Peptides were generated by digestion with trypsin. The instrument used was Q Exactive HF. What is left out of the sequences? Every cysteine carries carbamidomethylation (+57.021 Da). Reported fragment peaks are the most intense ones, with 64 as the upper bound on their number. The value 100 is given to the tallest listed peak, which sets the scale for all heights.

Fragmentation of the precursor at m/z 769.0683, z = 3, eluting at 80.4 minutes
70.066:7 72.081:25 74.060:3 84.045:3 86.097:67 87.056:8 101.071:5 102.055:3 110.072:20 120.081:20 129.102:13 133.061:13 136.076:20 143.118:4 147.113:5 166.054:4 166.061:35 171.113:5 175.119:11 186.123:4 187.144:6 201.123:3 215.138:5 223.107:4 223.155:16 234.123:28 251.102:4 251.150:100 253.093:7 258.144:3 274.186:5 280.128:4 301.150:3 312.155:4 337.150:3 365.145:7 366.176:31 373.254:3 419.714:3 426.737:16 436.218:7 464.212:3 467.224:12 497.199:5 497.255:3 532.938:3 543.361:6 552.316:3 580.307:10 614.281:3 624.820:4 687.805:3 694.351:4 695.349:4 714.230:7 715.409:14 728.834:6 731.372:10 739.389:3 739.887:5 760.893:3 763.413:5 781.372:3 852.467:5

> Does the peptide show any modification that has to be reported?
No, none to report.

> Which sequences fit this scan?
IHDTLNSPGYELIHGDVAVVR
Probability: 99%

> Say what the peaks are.
| m/z | ion |
|---|---|
| 175.12 | y1+ |
| 274.19 | y2+ |
| 373.25 | y3+ |
| 543.36 | y5+ |
| 715.41 | y7+ |
| 852.47 | y8+ |
| 426.74 | y8++ |
| 731.37 | y20+++ |
| 251.15 | b2+ |
| 366.18 | b3+ |
| 467.22 | b4+ |
| 580.31 | b5+ |
| 694.35 | b6+ |
| 614.28 | b11++ |
| 223.16 | a2+ |
| 552.32 | a5+ |
| 143.12 | int VA-CO |
| 171.11 | int VA |
| 187.14 | int TL-CO |
| 215.14 | int TL |
| 253.09 | int HD |
| 70.07 | imm P |
| 72.08 | imm V |
| 74.06 | imm T |
| 84.05 | imm E-H2O |
| 86.10 | imm L/I |
| 87.06 | imm N |
| 102.06 | imm E |
| 110.07 | imm H |
| 136.08 | imm Y |